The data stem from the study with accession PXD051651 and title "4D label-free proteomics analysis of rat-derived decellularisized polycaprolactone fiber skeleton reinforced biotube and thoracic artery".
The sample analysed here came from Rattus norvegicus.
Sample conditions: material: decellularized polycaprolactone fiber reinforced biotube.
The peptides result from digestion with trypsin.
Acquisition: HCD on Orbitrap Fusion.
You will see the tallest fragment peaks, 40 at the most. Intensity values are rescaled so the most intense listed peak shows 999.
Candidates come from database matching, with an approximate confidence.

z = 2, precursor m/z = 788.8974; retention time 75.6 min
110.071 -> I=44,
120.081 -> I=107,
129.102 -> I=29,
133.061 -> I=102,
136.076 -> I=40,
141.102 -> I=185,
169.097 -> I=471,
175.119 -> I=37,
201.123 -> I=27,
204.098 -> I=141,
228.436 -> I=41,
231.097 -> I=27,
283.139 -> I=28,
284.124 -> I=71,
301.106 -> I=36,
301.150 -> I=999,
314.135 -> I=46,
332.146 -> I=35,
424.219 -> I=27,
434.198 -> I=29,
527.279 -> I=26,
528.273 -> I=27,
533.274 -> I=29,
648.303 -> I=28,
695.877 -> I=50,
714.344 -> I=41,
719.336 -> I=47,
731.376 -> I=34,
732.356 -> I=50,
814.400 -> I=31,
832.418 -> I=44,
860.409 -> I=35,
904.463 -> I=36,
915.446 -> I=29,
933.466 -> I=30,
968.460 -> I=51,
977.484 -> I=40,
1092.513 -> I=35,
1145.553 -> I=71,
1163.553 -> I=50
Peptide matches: {"TETITGFQVDAIPAN": "99%"}
Modifications: none
Elemental formula: C69H109N17O25
Theoretical neutral mass: 1575.7781 Da
Bond coverage: 8 of 14
Protein match: Fibronectin (Fn1, P04937)
Residues: 1928-1942
Observed mass: 1575.780 Da
Peak identities:
301.150  y3
169.097  PA internal
141.102  PA-CO internal
204.098  y2
120.081  imm F
133.061  y1
284.124  y3-NH3
1145.553  b11-H2O
732.356  b7-H2O
1163.553  b11
314.135  b3-H2O
977.484  b9
332.146  b3
1092.513  b10
860.409  b8-H2O
283.139  y3-H2O
231.097  b2